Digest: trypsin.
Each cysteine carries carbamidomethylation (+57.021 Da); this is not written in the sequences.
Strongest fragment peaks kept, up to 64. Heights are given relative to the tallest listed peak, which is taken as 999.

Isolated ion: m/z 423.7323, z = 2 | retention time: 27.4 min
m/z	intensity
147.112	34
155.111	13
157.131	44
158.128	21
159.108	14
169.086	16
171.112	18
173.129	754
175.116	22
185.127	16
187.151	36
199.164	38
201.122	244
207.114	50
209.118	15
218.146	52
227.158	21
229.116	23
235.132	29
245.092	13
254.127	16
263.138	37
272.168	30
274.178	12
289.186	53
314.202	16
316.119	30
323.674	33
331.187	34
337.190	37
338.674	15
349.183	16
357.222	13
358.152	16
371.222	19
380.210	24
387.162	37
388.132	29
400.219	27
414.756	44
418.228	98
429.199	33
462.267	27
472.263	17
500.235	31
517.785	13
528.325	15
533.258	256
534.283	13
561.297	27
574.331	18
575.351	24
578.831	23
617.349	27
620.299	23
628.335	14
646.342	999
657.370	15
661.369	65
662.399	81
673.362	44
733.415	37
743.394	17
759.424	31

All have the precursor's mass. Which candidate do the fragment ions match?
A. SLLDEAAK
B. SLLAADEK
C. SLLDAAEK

Candidate A, SLLDEAAK. b and y ions matched: 11 for A, 8 for B and 9 for C.

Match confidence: firm, 99%
Marked peaks:
147.112: y1
173.129: a2
201.122: b2
218.146: y2
229.116: int LD
289.186: y3
314.202: b3
323.674: y6(2+)
380.210: y7(2+)
400.219: y4-18
418.228: y4
429.199: int LDEA
533.258: y5
628.335: y6-18
646.342: y6
759.424: y7